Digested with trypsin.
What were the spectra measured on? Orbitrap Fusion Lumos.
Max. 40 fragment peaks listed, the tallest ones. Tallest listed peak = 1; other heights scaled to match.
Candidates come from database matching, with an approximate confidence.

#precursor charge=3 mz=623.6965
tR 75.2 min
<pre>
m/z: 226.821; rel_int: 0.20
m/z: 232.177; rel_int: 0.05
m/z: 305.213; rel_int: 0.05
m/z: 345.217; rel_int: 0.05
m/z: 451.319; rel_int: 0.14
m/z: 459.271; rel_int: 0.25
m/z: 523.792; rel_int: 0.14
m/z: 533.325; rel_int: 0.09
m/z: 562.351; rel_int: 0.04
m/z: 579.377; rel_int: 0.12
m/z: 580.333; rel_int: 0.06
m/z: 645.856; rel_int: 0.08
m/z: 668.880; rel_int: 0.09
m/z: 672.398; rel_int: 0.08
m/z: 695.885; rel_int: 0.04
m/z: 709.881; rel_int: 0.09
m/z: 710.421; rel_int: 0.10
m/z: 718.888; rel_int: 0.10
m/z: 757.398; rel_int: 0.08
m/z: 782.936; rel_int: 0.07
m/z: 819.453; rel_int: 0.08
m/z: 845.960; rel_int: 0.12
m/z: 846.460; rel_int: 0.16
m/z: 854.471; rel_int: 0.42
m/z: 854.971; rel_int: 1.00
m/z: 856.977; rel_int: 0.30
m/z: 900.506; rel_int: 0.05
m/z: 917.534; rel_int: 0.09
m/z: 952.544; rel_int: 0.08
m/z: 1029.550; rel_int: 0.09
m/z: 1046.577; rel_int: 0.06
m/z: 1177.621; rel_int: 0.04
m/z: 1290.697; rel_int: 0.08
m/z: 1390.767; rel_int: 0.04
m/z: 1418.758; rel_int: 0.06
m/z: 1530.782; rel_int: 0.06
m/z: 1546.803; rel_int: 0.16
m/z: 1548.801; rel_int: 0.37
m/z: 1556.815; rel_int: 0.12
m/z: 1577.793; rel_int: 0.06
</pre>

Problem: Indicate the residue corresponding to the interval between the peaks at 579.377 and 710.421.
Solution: The difference is 131.044, which corresponds to methionine (M), residue mass 131.040.

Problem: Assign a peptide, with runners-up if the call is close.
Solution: (tmtpro)-LDRIDELMQK(tmtpro), 0.99

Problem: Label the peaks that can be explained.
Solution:
mz,ion
305.213,cleaved tag
345.217,b3^2
451.319,y1
459.271,b5^2
523.792,b6^2
533.325,b2
562.351,y2-NH3
579.377,y2
580.333,b7^2
645.856,b8^2
668.880,y8^2
672.398,b3-NH3
709.881,b9^2
710.421,y3
900.506,b5-NH3
917.534,b5
952.544,y5
1029.550,b6-NH3
1046.577,b6
1290.697,b8
1390.767,a9
1418.758,b9

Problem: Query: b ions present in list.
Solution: b2, b3, b5, b6, b7, b8 and b9.

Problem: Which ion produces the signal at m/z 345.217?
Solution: The peak at m/z 345.217 is b3^2: the first 3 residues (LDR), charge 2+.

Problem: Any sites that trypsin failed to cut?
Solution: The number of missed sites is 1: after R3.

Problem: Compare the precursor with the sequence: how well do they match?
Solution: Taking 623.6968 as the calculated m/z, the error equals -0.5 ppm.